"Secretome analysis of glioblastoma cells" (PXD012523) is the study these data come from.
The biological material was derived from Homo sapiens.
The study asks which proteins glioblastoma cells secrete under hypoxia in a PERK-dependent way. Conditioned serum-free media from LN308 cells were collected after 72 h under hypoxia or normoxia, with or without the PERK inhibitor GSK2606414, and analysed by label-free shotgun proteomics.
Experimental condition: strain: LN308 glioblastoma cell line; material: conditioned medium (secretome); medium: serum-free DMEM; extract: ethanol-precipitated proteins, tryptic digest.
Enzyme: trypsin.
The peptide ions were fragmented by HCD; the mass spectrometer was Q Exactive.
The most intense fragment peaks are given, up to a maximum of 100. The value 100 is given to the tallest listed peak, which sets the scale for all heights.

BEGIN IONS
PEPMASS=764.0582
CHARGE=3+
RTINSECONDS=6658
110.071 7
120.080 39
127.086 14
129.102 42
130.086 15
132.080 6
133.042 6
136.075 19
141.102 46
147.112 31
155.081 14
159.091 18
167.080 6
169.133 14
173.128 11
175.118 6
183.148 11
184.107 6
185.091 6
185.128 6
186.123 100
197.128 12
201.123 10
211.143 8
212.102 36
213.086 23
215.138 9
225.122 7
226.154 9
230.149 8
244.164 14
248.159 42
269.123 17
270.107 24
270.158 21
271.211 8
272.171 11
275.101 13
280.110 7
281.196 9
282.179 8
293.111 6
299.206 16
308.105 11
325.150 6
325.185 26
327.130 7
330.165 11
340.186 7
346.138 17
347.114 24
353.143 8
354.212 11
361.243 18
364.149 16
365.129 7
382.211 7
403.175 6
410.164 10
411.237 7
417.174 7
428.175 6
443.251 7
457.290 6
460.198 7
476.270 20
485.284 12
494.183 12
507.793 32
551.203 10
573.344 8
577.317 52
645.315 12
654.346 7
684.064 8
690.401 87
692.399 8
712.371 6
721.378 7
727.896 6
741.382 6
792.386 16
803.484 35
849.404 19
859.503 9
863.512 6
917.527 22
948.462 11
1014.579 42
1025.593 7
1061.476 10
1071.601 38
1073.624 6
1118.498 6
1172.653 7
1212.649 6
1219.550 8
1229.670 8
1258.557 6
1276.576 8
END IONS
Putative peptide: (+57.02)-KIWC(+57.02)FGPDGTGPNILTDITK - 70%; alternatively K(+57.02)IWC(+57.02)FGPDGTGPNILTDITK - 20%
Protein: Elongation factor 2 (EEF2, P13639); Species: Homo sapiens
Fragment matches, assuming the first:
| m/z | ion |
|---|---|
| 186.12 | b1 |
| 690.40 | y6 |
| 577.32 | y5 |
| 141.10 | b2-H2O++ |
| 129.10 | y1-H2O |
| 248.16 | y2 |
| 1014.58 | y9 |
| 120.08 | immonium F |
| 1071.60 | y10 |
| 212.10 | internal PN |
| 803.48 | y7 |
| 507.79 | y9++ |
| 147.11 | y1 |
| 325.19 | internal PNI |
| 270.11 | internal GPD |
| 347.11 | internal WC(+57.02) |
| 213.09 | internal PD |
| 917.53 | y8 |
| 476.27 | y4 |
| 849.40 | b6 |
| 361.24 | y3 |
| 159.09 | immonium W |
| 269.12 | internal GPN |
| 792.39 | b5 |
| 299.21 | b2 |
| 130.09 | y1-NH3 |
| 155.08 | internal GP |
| 127.09 | internal GP-CO |
| 494.18 | internal WC(+57.02)F |
| 197.13 | internal LT-H2O |
| 485.28 | b3 |
| 645.32 | b4 |
| 330.17 | internal LTD |
| 308.11 | internal C(+57.02)F |
| 1061.48 | b8 |
| 551.20 | internal WC(+57.02)FG |
| 215.14 | internal LT |
| 281.20 | b2-H2O |
| 230.15 | y2-H2O |
| 1229.67 | y12 |
| 282.18 | b2-NH3 |
| 271.21 | a2 |
| 1219.55 | b10 |
| 1276.58 | b11 |
| 365.13 | internal C(+57.02)FG |
| 280.11 | internal C(+57.02)F-CO |
| 654.35 | internal PNILTD |
| 721.38 | y14++ |
| 460.20 | internal IWC(+57.02) |
| 417.17 | internal FGPD |
| 1172.65 | y11 |
| 443.25 | internal ILTD |
| 327.13 | internal GPDG |
| 184.11 | internal PN-CO |
| 428.18 | internal PDGTG |
| 457.29 | a3 |
| 133.04 | immonium C(cam) |
| 741.38 | y15-NH3++ |
| 1118.50 | b9 |
| 1258.56 | b11-H2O |
| 185.09 | internal PD-CO |
| 712.37 | y14-H2O++ |
| 1212.65 | y12-NH3 |